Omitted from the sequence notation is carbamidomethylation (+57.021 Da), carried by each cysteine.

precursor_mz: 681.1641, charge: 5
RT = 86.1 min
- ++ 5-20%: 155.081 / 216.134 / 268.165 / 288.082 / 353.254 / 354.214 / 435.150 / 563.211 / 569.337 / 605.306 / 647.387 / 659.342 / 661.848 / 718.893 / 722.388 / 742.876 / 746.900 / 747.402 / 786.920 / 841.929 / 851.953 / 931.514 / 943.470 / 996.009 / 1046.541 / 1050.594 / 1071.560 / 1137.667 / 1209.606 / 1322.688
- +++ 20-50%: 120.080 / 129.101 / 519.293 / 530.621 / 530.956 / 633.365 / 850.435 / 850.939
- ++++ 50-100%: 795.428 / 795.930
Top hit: SKPQKPVTATVQFGDDLPGLLYDFHKPFQK
Estimated probability: 0.90
Modified residues: none; Theoretical neutral mass: 3400.7820 Da; Precursor mass error: +0.6 ppm; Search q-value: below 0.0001
Interpreted peaks: {"519.293": "y4", "647.387": "y5", "931.514": "y7", "1046.541": "y8", "1209.606": "y9", "605.306": "y9(2+)", "1322.688": "y10", "661.848": "y10(2+)", "746.900": "y12(2+)", "795.428": "y13(2+)", "530.621": "y13(3+)", "216.134": "b2", "569.337": "b5", "1137.667": "b11", "633.365": "b12(2+)", "850.435": "b16(2+)", "129.101": "y1-H2O", "786.920": "y13-NH3(2+)", "841.929": "b16-NH3(2+)", "155.081": "int PG", "268.165": "int LPG", "288.082": "int GDD", "354.214": "int KPQ", "435.150": "int FGDD", "659.342": "int PGLLYD", "120.080": "immonium F", "530.956": "y13(3+) M+1", "747.402": "y12(2+) M+1", "795.930": "y13(2+) M+1", "850.939": "b16(2+) M+1"}

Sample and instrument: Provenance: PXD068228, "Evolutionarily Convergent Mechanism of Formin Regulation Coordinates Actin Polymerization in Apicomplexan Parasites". Taxonomy: Toxoplasma gondii ME49. Digestion enzyme: trypsin. The peptides were measured on Orbitrap Eclipse.